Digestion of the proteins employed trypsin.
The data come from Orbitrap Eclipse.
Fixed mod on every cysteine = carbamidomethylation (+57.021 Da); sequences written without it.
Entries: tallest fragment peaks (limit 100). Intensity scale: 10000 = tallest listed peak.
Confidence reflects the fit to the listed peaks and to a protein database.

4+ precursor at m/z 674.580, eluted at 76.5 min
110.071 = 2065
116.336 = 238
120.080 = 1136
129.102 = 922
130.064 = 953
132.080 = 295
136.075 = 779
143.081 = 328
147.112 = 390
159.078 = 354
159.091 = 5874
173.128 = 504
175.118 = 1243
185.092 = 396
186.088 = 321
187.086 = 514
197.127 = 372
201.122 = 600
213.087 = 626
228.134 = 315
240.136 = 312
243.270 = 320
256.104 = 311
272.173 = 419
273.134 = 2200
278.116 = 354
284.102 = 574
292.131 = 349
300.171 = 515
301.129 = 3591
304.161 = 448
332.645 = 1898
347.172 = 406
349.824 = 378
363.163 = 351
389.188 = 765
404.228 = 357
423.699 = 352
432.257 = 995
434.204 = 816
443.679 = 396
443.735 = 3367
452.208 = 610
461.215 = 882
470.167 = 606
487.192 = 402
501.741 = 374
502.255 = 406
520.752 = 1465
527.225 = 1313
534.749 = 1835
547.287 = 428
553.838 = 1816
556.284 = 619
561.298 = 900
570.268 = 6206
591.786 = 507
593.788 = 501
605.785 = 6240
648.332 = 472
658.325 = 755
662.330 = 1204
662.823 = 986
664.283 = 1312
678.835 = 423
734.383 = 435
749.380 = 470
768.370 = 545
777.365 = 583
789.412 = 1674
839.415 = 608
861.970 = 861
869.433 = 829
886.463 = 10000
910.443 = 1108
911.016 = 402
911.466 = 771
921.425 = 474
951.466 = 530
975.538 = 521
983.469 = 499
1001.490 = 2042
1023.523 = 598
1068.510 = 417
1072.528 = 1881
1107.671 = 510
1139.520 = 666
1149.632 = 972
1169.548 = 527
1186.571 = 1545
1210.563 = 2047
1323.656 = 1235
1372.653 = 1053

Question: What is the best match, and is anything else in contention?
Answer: HYPEHLSGFAAIWNADPDLEKER
Certainty: 99%
Also possible: nothing close

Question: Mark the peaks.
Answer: 175.12 -> y1 +R; 304.16 -> y2 +E; 432.26 -> y3 +K; 561.30 -> y4 +E; 789.41 -> y6 +DL; 886.46 -> y7 +P; 443.74 -> y7²⁺; 1001.49 -> y8 +D; 1072.53 -> y9 +A; 1186.57 -> y10 +N; 593.79 -> y10²⁺; 1372.65 -> y11 +W; 301.13 -> b2 +HY; 527.23 -> b4 +PE; 664.28 -> b5 +H; 332.65 -> b5²⁺; 777.37 -> b6 +L; 389.19 -> b6²⁺; 921.43 -> b8 +SG; 461.22 -> b8²⁺; 534.75 -> b9²⁺ +F; 1139.52 -> b10 +A; 570.27 -> b10²⁺; 1210.56 -> b11 +A; 605.79 -> b11²⁺; 1323.66 -> b12 +I; 662.33 -> b12²⁺; 869.43 -> y7-NH3; 1169.55 -> y10-NH3; 423.70 -> b7-H2O²⁺; 452.21 -> b8-H2O²⁺; 273.13 -> a2; 143.08 -> internal AA; 173.13 -> internal LS-CO; 185.09 -> internal DP-CO; 186.09 -> internal NA; 201.12 -> internal LS; 213.09 -> internal DP; 272.17 -> internal IW-CO; 292.13 -> internal SGF; 300.17 -> internal IW; 347.17 -> internal GFAA; 487.19 -> internal WNAD; 110.07 -> Imm-H; 120.08 -> Imm-F; 136.08 -> Imm-Y; 159.09 -> Imm-W

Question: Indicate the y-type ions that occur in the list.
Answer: y1, y2, y3, y4, y6, y7, y8, y9, y10 and y11.